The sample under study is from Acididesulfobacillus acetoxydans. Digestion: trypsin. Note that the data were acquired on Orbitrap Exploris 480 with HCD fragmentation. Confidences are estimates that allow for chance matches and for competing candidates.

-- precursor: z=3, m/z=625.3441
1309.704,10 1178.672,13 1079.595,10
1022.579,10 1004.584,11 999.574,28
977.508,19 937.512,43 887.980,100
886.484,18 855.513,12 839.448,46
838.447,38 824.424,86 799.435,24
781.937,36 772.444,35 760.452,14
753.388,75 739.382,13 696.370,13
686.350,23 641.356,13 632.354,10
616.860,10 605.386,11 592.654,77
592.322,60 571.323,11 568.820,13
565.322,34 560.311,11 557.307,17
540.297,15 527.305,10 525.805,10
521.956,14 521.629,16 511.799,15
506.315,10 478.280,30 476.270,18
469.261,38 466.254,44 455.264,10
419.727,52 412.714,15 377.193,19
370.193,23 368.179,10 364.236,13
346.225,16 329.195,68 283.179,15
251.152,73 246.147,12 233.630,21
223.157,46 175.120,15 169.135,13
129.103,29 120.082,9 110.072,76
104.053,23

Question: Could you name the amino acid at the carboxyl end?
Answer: Residue: arginine (R).

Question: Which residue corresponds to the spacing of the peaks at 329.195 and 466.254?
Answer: Peak-to-peak difference 137.059; matches histidine (H), residue mass 137.059.

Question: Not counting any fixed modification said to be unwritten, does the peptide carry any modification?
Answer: No, none.

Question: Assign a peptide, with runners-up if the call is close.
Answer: {"VPDERLQVLAGMVHPGR": "almost certain"}

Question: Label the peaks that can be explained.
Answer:
y1: 175.120
y3: 329.195
y4: 466.254
y4++: 233.630
y5: 565.322
y6: 696.370
y7: 753.388
y7++: 377.193
y8: 824.424
y8++: 412.714
y14++: 781.937
y14+++: 521.629
y15++: 839.448
y16++: 887.980
y16+++: 592.322
b7: 838.447
b7++: 419.727
b8: 937.512
b8++: 469.261
b9++: 525.805
b11: 1178.672
b12: 1309.704
a2: 169.135
internal MVH: 368.179
internal PDERLQ: 739.382
Imm-M: 104.053
Imm-H: 110.072
y16+++ M+1: 592.654
Probable co-eluting peptide: HLLNPGKIMNL (2+), giving y2 246.147, b2 251.152, b3 364.236, b4 478.280, b6 632.354, b7 760.452, y7 772.444, y8 886.484, y9 999.574